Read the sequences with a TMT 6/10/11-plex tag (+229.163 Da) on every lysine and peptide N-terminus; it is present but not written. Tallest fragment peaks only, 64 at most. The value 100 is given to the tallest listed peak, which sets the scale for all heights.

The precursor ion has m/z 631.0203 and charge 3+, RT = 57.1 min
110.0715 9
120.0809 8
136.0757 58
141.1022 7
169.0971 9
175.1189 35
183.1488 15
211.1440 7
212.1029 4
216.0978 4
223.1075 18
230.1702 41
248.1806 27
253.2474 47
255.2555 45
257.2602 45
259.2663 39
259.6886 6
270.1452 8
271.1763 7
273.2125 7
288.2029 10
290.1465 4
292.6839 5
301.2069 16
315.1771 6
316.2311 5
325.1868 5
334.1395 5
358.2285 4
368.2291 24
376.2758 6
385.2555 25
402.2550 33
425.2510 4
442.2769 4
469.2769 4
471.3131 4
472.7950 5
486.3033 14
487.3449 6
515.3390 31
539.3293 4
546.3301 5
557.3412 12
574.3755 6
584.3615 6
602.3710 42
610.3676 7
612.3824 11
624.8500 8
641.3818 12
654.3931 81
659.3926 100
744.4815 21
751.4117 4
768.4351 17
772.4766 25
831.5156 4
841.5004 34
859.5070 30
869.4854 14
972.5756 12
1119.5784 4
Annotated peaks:
  175.1189 y1 +R
  288.2029 y2 +L
  385.2555 y3 +P
  486.3033 y4 +T
  557.3412 y5 +A
  654.3931 y6 +P
  768.4351 y7 +N
  869.4854 y8 +T
  1119.5784 y10 +SY
  301.2069 b1 +A
  402.2550 b2 +T
  515.3390 b3 +L
  602.3710 b4 +S
  659.3926 b5 +G
  772.4766 b6 +I
  859.5070 b7 +S
  271.1763 y2-17
  368.2291 y3-17
  469.2769 y4-17
  539.3293 y5-18
  751.4117 y7-17
  584.3615 b4-18
  641.3818 b5-18
  841.5004 b7-18
  273.2125 a1
  487.3449 a3
  574.3755 a4
  744.4815 a6
  831.5156 a7
  141.1022 int PA-28
  169.0971 int PA
  183.1488 int PL-28
  211.1440 int PL
  212.1029 int NP
  216.0978 int TN
  270.1452 int PAT
  136.0757 imm Y
  230.1702 cleaved tag
Possible identities:
1) ATLSGISYTNPATPLR: very strong, 99%
PTMs: only the fixed ones
Error: -1.2 ppm
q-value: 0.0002
Source protein: Monocopper oxidase-like protein sku5 (KIW84_042154, A0A9D4XCA5)
Organism: Pisum sativum
Order not fixed by the main ion series: none

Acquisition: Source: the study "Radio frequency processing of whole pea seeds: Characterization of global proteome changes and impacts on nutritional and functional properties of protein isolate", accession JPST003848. Organism of origin: Lathyrus oleraceus subsp. oleraceus. Conditions of this sample: material: seed protein isolate. The sample was digested using trypsin. Acquired on Q Exactive.